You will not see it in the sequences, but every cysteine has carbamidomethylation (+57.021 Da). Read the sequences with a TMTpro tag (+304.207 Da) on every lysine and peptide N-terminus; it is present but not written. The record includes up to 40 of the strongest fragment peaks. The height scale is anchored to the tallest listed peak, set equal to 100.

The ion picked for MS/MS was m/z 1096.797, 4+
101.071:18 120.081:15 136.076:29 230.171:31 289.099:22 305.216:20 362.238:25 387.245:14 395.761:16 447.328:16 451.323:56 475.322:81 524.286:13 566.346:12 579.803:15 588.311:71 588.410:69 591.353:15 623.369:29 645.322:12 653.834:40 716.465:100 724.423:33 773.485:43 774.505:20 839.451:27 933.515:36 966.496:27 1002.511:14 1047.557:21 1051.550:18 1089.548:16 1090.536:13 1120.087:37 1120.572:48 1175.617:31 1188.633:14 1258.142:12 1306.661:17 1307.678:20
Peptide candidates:
- GILQGCNQMCAGYLFQPDKQYDVSYDTGDK 99%
Elemental formula: C173[13C]21H298N42[15N]6O60S3
Backbone bonds with an ion: 17 of 29
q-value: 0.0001
Source protein: Glutamate decarboxylase 1 (Gad1, P48318)
Position in protein: 421-450
Species: Mus musculus
Matched peaks:
m/z 716.465: b4
m/z 475.322: b2
m/z 588.410: b3
m/z 451.323: y1
m/z 773.485: b5
m/z 1120.087: y14^2
m/z 933.515: b6
m/z 724.423: y4
m/z 1175.617: b8
m/z 623.369: y3
m/z 136.076: immonium Y
m/z 839.451: y5
m/z 362.238: b1
m/z 289.099: int. CAG
m/z 1047.557: b7
m/z 305.216: tag ion
m/z 101.071: immonium Q
m/z 1306.661: b9
m/z 1089.548: y7
m/z 447.328: a2
m/z 120.081: immonium F
m/z 1002.511: y6
m/z 566.346: y2

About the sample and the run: The sample material stems from Mus musculus. Recorded for this sample: material: medial prefrontal cortex. Protein cleavage by trypsin. The measurements were made on Orbitrap Fusion Lumos.